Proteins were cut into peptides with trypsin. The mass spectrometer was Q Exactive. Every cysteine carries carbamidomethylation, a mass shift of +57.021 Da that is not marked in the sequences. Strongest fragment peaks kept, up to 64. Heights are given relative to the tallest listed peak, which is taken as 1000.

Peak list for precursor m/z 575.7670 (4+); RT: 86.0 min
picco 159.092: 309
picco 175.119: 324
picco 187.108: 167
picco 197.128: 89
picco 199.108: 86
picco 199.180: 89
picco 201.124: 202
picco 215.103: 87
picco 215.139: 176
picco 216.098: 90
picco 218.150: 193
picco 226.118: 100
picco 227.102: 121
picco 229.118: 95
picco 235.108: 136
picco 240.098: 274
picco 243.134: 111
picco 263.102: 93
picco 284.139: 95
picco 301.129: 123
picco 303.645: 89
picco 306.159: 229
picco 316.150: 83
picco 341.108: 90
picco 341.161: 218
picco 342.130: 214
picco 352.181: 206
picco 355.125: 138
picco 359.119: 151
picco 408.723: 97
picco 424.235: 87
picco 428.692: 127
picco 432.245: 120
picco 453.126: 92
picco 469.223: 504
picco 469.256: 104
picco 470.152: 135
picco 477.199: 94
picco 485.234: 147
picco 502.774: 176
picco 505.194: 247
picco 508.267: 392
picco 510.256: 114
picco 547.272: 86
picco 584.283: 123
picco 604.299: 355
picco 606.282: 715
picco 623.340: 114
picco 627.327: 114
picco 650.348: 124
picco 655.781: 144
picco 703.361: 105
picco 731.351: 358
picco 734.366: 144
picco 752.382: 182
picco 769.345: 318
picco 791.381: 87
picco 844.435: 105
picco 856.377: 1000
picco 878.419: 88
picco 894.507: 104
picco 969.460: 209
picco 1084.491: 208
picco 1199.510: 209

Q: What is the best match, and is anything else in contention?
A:
* FDKGPWLEQDDISYHYMR	0.99

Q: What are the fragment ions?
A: 159.092 [immonium W]; 175.119 [y(1)]; 201.124 [internal-IS]; 215.139 [internal-LE-CO]; 216.098 [b(4)-NH3²⁺]; 229.118 [internal-DI]; 235.108 [a(2)]; 243.134 [internal-LE]; 263.102 [b(2)]; 284.139 [internal-PW]; 301.129 [internal-YH]; 303.645 [y(4)²⁺]; 306.159 [y(2)]; 316.150 [internal-DIS]; 341.161 [internal-GPW]; 359.119 [internal-QDD]; 428.692 [y(6)²⁺]; 469.223 [y(3)]; 469.256 [internal-KGPW]; 485.234 [y(7)²⁺]; 606.282 [y(4)]; 655.781 [y(10)-NH3²⁺]; 703.361 [a(6)]; 731.351 [b(6)]; 769.345 [y(5)]; 844.435 [b(7)]; 856.377 [y(6)]; 969.460 [y(7)]; 1084.491 [y(8)]; 1199.510 [y(9)]